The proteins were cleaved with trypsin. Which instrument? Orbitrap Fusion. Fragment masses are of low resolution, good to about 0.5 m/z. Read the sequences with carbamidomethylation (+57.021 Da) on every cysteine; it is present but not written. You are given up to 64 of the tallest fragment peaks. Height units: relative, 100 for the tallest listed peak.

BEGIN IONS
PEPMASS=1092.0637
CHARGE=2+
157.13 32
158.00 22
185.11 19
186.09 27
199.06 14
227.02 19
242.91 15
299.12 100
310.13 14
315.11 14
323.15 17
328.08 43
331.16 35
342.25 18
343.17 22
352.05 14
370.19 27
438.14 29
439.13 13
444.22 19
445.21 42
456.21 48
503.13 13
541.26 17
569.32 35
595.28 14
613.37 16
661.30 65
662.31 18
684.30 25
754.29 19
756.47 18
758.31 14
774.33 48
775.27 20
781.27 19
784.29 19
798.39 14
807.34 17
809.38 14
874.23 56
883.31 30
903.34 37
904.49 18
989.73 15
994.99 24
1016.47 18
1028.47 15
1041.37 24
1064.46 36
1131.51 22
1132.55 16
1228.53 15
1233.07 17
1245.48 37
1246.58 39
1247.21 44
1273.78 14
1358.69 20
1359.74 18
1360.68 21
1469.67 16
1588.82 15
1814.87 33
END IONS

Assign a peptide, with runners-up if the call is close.
1) AINAPETQINDLEISENLAK - firm, 99%

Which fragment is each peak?
331.16: y3, 445.21: y4, 661.30: y6, 774.33: y7, 903.34: y8, 1016.47: y9, 1131.51: y10, 1245.48: y11, 1358.69: y12, 185.11: b2, 299.12: b3, 370.19: b4, 1228.53: y11-NH3, 1469.67: y13-NH3, 352.05: b4-H2O, 807.34: b8-H2O, 157.13: a2, 342.25: a4, 662.31: y6 isotope, 775.27: y7 isotope, 904.49: y8 isotope, 1132.55: y10 isotope, 1359.74: y12 isotope